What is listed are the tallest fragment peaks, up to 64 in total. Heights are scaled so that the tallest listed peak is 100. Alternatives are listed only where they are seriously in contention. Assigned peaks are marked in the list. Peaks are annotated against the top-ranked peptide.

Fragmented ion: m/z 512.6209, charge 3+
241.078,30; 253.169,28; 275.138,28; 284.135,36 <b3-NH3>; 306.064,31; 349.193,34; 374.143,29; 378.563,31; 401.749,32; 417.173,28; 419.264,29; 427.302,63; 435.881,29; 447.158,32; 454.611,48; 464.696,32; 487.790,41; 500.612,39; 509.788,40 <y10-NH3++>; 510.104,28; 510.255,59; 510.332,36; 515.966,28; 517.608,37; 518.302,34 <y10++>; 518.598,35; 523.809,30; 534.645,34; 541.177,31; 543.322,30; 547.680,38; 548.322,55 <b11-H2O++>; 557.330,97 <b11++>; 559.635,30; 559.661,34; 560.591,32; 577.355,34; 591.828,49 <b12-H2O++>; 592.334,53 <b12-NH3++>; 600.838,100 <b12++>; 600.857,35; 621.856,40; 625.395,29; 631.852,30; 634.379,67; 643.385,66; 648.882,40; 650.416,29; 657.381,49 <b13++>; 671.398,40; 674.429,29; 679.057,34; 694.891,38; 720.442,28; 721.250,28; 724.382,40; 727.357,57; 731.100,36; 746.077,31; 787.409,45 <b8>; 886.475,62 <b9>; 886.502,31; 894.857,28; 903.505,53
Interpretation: SGRTVTGQVKVSLFG
Estimated confidence: high
Modifications: none | Elemental formula: C67H114N20O21 | Backbone bonds with an ion: 6 of 14 | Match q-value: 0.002 | Protein: Inactive pancreatic lipase-related protein 1 (Pnliprp1, Q5BKQ4) | Protein's organism: Mus musculus | Observed mass: 1534.841 Da | Order not shown by the fragments: S1-V5, T6-Q8, K10-V11, F14-G15

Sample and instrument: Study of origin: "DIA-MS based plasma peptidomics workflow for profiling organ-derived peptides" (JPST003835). Origin (species): Mus musculus. The sample: material: pancreas; extract: endogenous peptide extract. Enzyme field: none; sample not digested. What were the spectra measured on? timsTOF HT.